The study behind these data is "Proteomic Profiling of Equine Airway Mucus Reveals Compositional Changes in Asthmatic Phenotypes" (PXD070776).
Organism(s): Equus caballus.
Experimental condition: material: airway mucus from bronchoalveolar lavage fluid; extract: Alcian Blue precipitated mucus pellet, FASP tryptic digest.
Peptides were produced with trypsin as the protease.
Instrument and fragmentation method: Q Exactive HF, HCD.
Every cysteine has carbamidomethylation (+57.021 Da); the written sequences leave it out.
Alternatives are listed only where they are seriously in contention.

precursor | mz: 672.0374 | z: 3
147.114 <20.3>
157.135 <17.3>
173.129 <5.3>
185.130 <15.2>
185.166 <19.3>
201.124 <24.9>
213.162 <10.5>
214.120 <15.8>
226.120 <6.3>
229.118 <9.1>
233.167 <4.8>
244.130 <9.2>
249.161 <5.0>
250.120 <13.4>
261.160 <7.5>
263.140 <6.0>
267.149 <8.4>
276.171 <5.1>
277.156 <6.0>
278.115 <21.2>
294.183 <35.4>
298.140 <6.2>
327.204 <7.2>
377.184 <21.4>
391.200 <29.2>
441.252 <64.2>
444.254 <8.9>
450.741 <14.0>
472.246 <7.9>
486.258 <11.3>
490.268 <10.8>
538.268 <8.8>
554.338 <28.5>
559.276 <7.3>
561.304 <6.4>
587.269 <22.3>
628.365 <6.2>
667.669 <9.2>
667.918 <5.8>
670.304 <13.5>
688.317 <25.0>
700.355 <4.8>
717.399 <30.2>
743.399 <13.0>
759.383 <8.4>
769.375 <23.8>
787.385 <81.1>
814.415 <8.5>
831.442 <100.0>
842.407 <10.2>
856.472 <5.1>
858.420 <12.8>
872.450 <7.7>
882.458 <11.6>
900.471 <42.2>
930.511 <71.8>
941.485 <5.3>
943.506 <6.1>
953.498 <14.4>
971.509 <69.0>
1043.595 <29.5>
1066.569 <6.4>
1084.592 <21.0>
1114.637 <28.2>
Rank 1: DLDKDTVLALVNYIFFK
Assignment confidence: 0.99
Not ruled out: none close
Modified residues: none
Calculated mass: 2013.0823 Da
Mass error: +4.0 ppm
Cleavages seen: 14 of 16
Measured neutral mass: 2013.090 Da
Residues the ladder does not order: D1-L2, D3-K4
Interpreted peaks:
y1	147.11
int(LA-CO)	157.14
int(LA)	185.13
int(VL-CO)	185.17
a2	201.12
int(VL)	213.16
int(VN)	214.12
b2	229.12
int(IF-CO)	233.17
int(DK)	244.13
int(NY-CO)	250.12
int(IF)	261.16
y2-H2O	276.17
y2-NH3	277.16
int(NY)	278.12
y2	294.18
int(LVN)	327.20
int(VNY)	377.18
int(NYI)	391.20
y3	441.25
b8^2	450.74
b4	472.25
b9^2	486.26
int(LVNY)	490.27
int(NYIF)	538.27
y4	554.34
a5	559.28
b5	587.27
b6-H2O	670.30
b6	688.32
y5	717.40
b7-H2O	769.38
b7	787.39
y6-NH3	814.42
y6	831.44
b8-H2O	882.46
b8	900.47
y7	930.51
b9-H2O	953.50
b9	971.51
y8	1043.60
b10	1084.59
y9	1114.64